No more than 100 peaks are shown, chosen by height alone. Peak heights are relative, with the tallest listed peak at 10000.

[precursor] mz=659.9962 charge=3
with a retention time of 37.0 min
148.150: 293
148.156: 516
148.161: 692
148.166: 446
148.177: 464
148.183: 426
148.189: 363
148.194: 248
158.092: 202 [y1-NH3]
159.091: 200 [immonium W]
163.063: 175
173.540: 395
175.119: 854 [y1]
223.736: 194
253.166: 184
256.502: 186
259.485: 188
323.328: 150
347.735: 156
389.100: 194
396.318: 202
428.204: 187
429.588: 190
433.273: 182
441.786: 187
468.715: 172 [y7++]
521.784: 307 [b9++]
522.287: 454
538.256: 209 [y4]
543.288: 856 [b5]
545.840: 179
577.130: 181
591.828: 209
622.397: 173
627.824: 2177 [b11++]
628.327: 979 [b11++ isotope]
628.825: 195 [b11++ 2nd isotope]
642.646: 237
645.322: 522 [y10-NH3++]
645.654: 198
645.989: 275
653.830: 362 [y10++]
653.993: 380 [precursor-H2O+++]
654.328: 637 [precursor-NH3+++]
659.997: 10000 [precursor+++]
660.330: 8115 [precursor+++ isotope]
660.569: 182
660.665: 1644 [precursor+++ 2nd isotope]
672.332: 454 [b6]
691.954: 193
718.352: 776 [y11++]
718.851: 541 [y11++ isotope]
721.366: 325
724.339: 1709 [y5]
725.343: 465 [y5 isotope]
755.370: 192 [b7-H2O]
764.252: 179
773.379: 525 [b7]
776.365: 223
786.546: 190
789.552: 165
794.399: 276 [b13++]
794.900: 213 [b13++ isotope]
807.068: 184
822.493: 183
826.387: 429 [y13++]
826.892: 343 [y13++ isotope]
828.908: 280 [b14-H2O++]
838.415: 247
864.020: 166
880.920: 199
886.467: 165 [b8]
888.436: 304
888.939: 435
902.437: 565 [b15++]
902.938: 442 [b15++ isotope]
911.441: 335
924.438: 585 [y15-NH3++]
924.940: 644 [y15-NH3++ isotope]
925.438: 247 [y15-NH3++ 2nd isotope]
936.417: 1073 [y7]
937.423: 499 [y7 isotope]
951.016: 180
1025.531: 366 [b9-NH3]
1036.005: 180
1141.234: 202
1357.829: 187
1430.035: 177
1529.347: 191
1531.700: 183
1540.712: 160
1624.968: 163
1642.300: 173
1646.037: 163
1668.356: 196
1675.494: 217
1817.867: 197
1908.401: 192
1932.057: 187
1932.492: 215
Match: LGRTDETLRPDWFSER, 99%
Explained intensity: 72%
Observed mass: 1976.967 Da

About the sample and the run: The proteins were cleaved with trypsin. The experiment used Orbitrap Fusion as its mass spectrometer.